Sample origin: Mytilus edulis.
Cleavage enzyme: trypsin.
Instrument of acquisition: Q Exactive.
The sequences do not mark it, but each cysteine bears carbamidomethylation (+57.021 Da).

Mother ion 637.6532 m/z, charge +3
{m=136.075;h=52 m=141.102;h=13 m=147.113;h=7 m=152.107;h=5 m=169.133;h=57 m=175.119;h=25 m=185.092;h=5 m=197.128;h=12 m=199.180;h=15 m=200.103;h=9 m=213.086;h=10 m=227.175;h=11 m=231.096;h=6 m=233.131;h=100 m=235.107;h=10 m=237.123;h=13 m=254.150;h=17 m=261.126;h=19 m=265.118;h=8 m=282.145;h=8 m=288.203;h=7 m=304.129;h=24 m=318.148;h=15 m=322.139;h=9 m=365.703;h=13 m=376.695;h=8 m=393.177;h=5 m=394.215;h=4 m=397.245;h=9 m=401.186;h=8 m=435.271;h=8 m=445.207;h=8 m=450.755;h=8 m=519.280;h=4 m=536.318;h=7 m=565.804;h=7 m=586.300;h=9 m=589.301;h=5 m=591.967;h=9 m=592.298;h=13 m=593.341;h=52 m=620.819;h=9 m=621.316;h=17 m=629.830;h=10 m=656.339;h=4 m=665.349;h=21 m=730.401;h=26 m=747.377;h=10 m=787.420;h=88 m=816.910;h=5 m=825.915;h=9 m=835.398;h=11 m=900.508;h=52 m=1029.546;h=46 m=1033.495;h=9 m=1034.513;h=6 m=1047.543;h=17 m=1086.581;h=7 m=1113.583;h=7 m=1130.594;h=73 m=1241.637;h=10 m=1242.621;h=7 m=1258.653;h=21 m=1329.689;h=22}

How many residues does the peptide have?
Residues: 17.

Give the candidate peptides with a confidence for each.
M(ox)IGTYAQTELGHGTFIR [0.99]

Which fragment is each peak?
* 136.075 = imm(Y)
* 175.119 = y1
* 197.128 = b2-CH4SO
* 200.103 = int(AQ)
* 213.086 = int(TE-H2O)
* 231.096 = int(TE)
* 233.131 = a2
* 235.107 = int(YA)
* 237.123 = int(TY-CO)
* 254.150 = b3-CH4SO
* 261.126 = b2
* 265.118 = int(TY)
* 288.203 = y2
* 304.129 = int(GTY-H2O)
* 318.148 = b3
* 322.139 = int(GTY)
* 365.703 = y6++
* 393.177 = int(GTYA)
* 394.215 = y7++
* 401.186 = b4-H2O
* 435.271 = y3
* 450.755 = y8++
* 536.318 = y4
* 565.804 = y10++
* 589.301 = b6-CH4SO
* 593.341 = y5
* 620.819 = y11-H2O++
* 621.316 = y11-NH3++
* 629.830 = y11++
* 656.339 = y12-H2O++
* 665.349 = y12++
* 730.401 = y6
* 787.420 = y7
* 816.910 = y15-H2O++
* 825.915 = y15++
* 900.508 = y8
* 1029.546 = y9
* 1130.594 = y10
* 1241.637 = y11-NH3
* 1258.653 = y11
* 1329.689 = y12

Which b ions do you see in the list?
b2 and b3.